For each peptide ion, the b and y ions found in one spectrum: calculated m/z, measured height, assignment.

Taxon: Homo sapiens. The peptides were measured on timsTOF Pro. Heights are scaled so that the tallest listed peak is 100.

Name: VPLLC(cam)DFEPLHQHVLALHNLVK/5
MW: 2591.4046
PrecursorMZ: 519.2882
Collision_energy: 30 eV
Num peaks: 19
305.687 99 y5^2
310.213 39 b3
359.265 28 y3
362.229 89 y6^2
423.297 57 b4
454.290 43 y8^2
473.308 100 y4
572.353 47 y10^2
583.327 89 b5
610.367 32 y5
698.354 32 b6
704.912 96 y12^2
723.451 28 y6
725.363 71 b12^2
761.454 79 y13^2
794.488 27 y7
845.423 32 b7
907.572 13 y8
1006.641 53 y9

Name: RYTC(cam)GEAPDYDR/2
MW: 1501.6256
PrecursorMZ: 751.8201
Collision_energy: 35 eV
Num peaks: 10
421.219 36 b3
453.209 46 y3
568.236 100 y4
581.250 38 b4
736.326 44 y6
767.314 33 b6
838.351 16 b7
865.369 83 y7
1050.431 78 b9
1346.532 33 y11

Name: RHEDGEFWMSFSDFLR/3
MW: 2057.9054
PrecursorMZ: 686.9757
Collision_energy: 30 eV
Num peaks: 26
269.622 23 b4^2
362.654 16 b6^2
423.210 31 b3
435.271 25 y3
436.188 48 b7^2
501.739 25 y8^2
529.228 78 b8^2
538.237 32 b4
550.298 24 y4
594.748 43 b9^2
595.258 36 b5
637.330 100 y5
638.264 48 b10^2
668.313 41 y10^2
724.301 49 b6
784.399 60 y6
812.828 15 b13^2
871.369 56 b7
871.431 86 y7
951.909 31 y15^2
1002.471 36 y8
1057.449 43 b8
1188.489 15 b9
1188.551 14 y9
1275.521 32 b10
1335.619 16 y10

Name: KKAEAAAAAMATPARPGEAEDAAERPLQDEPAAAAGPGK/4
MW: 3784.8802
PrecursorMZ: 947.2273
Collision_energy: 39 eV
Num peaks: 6
429.246 100 y5
457.277 14 b4
500.283 51 y6
661.341 52 y14^2
670.388 40 b7
741.425 24 b8

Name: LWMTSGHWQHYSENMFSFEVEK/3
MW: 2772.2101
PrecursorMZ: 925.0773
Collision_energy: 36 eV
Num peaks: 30
276.155 48 y2
300.171 79 b2
375.224 66 y3
431.211 38 b3
443.221 55 y7^2
504.266 34 y4
532.259 71 b4
564.258 60 b9^2
619.291 90 b5
632.788 49 b10^2
651.335 44 y5
714.319 100 b11^2
738.367 11 y6
757.835 52 b12^2
813.371 24 b7
822.357 73 b13^2
823.861 29 y13^2
879.378 13 b14^2
885.435 46 y7
887.891 87 y14^2
944.898 43 b15^2
999.451 12 b8
1018.433 70 b16^2
1077.971 64 y17^2
1121.487 26 y18^2
1172.010 49 y19^2
1237.531 42 y20^2
1249.538 42 b20^2
1259.561 22 y10
1346.593 57 y11

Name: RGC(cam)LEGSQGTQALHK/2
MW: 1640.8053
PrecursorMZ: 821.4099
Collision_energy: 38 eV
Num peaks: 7
284.172 100 y2
397.256 58 y3
468.293 77 y4
487.245 32 b4
616.287 60 b5
760.341 11 b7
1358.648 9 b13